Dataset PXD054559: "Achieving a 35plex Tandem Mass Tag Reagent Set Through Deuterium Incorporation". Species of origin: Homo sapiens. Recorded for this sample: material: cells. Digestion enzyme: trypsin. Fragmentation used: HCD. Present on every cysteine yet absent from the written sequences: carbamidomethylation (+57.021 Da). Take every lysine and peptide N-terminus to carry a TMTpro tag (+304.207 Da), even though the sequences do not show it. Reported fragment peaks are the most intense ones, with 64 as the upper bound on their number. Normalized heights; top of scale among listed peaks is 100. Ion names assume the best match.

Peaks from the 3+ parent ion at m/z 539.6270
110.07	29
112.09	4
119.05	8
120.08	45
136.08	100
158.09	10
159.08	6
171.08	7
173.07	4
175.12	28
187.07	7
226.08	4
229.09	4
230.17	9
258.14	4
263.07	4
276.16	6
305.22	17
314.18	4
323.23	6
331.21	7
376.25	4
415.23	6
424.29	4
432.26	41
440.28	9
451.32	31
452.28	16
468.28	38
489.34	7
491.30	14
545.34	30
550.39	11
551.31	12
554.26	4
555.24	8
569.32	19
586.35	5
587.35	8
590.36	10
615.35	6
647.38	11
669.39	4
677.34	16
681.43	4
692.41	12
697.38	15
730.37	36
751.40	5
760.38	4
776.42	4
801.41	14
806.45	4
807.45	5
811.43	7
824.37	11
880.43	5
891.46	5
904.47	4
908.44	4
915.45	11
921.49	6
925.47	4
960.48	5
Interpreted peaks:
- 175.12: y1
- 331.21: y3
- 432.26: y4
- 545.34: y5
- 692.41: y6
- 806.45: y7
- 468.28: b1
- 569.32: b2
- 697.38: b3
- 811.43: b4
- 925.47: b5
- 158.09: y1-NH3
- 314.18: y3-NH3
- 415.23: y4-NH3
- 551.31: b2-H2O
- 908.44: b5-NH3
- 440.28: a1
- 669.39: a3
- 159.08: int(TG)
- 229.09: int(NN)
- 258.14: int(TGV)
- 112.09: immonium R-NH3
- 120.08: immonium F
- 136.08: immonium Y
- 305.22: intact tag
Ranked matches:
- YTQNNFITGVR, 0.99
Elemental formula: C66[13C]7H114N18[15N]2O21 | Theoretical neutral mass: 1615.8643 Da | Mass error: -3.2 ppm | Organism: Homo sapiens